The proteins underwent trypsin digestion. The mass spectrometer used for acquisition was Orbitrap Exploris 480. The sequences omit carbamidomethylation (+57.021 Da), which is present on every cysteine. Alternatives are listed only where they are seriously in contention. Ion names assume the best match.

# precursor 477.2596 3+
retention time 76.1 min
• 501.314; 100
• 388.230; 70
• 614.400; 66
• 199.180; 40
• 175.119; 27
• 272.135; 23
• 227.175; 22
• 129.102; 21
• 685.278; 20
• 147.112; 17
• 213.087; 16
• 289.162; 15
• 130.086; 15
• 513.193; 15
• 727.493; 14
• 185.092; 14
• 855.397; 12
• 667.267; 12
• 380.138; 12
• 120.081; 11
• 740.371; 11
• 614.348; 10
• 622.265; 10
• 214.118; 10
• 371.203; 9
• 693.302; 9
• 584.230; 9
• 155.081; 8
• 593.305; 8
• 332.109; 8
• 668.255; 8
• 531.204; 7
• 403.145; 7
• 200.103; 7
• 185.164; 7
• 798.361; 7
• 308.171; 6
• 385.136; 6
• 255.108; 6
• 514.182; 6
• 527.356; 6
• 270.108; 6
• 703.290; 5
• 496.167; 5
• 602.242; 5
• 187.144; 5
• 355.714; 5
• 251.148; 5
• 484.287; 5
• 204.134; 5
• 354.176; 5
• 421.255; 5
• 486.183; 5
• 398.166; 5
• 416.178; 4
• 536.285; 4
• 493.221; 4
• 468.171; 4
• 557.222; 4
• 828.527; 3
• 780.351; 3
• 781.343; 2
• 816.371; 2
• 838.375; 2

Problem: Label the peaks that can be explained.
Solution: 175.119 -> y1+, 289.162 -> y2+, 388.230 -> y3+, 501.314 -> y4+, 614.400 -> y5+, 828.527 -> y7+, 200.103 -> b2+, 416.178 -> b4+, 531.204 -> b5+, 602.242 -> b6+, 703.290 -> b7+, 816.371 -> b8+, 272.135 -> y2-NH3+, 371.203 -> y3-NH3+, 484.287 -> y4-NH3+, 398.166 -> b4-H2O+, 513.193 -> b5-H2O+, 514.182 -> b5-NH3+, 584.230 -> b6-H2O+, 685.278 -> b7-H2O+, 798.361 -> b8-H2O+, 199.180 -> LL-CO internal, 214.118 -> VN internal, 227.175 -> LL internal, 332.109 -> TDD internal, 403.145 -> ATDD internal

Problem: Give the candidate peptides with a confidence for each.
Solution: QATDDATLLIVNR (prob. 99%)

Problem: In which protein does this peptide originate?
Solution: E3 ubiquitin-protein ligase BRE1B (RNF40, O75150, Homo sapiens), residues 84 to 96; number of other genes with the same peptide: 1.

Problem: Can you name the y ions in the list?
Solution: y1, y2, y3, y4, y5 and y7.

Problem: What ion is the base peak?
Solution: You are looking at y4+ at m/z 501.314, which corresponds to the last 4 residues (IVNR), charge 1+.